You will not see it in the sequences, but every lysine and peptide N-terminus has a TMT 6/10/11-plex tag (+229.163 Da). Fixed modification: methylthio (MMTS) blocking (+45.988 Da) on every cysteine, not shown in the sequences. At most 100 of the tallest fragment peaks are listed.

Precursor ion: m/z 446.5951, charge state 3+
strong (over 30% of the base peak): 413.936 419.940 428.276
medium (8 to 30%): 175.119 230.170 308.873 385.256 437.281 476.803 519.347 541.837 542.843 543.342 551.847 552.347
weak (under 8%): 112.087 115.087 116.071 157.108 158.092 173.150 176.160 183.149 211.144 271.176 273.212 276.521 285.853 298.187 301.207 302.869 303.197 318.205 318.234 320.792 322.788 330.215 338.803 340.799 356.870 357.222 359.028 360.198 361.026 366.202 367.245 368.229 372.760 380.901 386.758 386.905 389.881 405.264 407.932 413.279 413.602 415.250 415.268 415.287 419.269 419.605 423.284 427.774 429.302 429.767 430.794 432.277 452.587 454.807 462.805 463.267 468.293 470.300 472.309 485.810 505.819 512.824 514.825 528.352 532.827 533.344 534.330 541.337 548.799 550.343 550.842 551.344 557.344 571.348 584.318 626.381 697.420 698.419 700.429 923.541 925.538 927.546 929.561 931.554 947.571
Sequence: ANKT(ph)PIR
P(correct): 50%
Alternatives: ANKT(ph)PLR, probability 50%
These differ only by I and L, which have the same mass.
Neutral mass: 1336.763 Da
Labelled peaks (top candidate): 175.119 is y1, 385.256 is y3, 301.207 is b1, 415.250 is b2, 386.758 is b3++, 157.108 is y1-H2O, 158.092 is y1-NH3, 271.176 is y2-NH3, 367.245 is y3-H2O, 368.229 is y3-NH3, 468.293 is y4-H3PO4, 413.279 is y5-H3PO4++, 470.300 is y6-H3PO4++, 428.276 is b4-H3PO4++, 476.803 is b5-H3PO4++, 533.344 is b6-H3PO4++, 273.212 is a1, 413.936 is parent-H3PO4+++, 112.087 is imm R-NH3, 230.170 is cleaved tag

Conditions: The sample is from Mus musculus. Recorded for this sample: strain: C57BL/6J; material: quadriceps muscle; extract: TiO2 phosphopeptide enrichment (acetyl-lysine flow-through); sex: male; mixed groups: young, aged, aged + Corylin, pooled reference. The protease used was trypsin. Instrument = Orbitrap Fusion Lumos.